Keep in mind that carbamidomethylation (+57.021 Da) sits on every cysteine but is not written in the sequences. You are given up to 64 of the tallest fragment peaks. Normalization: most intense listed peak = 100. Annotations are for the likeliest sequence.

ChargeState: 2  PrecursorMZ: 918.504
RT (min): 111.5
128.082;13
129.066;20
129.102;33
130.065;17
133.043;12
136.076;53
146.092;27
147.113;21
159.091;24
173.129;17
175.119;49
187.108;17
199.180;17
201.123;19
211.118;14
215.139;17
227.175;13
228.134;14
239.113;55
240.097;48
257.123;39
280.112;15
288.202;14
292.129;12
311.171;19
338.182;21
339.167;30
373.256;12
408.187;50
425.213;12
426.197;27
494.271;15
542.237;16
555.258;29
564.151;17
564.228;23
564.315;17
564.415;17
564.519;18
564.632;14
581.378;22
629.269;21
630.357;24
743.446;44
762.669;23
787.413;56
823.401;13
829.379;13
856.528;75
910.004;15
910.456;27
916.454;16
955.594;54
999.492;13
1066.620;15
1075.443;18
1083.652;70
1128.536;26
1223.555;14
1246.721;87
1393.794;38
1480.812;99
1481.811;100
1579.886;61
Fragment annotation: 175.12 (y1+) | 373.26 (y3+) | 630.36 (y5+) | 743.45 (y6+) | 856.53 (y7+) | 955.59 (y8+) | 1083.65 (y9+) | 1246.72 (y10+) | 1393.79 (y11+) | 1480.81 (y12+) | 1579.89 (y13+) | 257.12 (b2+) | 1066.62 (y9-NH3+) | 239.11 (b2-H2O+) | 240.10 (b2-NH3+) | 338.18 (b3-H2O+) | 339.17 (b3-NH3+) | 425.21 (b4-H2O+) | 426.20 (b4-NH3+) | 187.11 (internal-VS) | 199.18 (internal-LL-CO) | 227.18 (internal-LL) | 228.13 (internal-QV) | 292.13 (internal-YQ) | 136.08 (immonium Y) | 1481.81 (y12+ isotope)
Ranking:
1. QQVSFYQVLLQEVVR: 99%
Mods: none; Formula: C84H134N22O24; Monoisotopic mass: 1834.9941 Da; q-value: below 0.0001; Measured neutral mass: 1834.993 Da; Residues whose order the peaks leave open: Q11-E12

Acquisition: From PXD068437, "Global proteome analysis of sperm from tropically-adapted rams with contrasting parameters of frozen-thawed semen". Sample origin: Ovis aries. Label-free shotgun proteomics of sperm from tropically adapted hair rams classified as high or low semen freezability based on the loss of post-thaw motility. Each ram contributed two pooled sperm samples, from odd- and even-numbered collection days, each run in technical duplicate. The aim was to find proteins linked to sperm cryotolerance. Sample details: strain: hair sheep. Enzyme: trypsin. Instrument: Q Exactive Plus.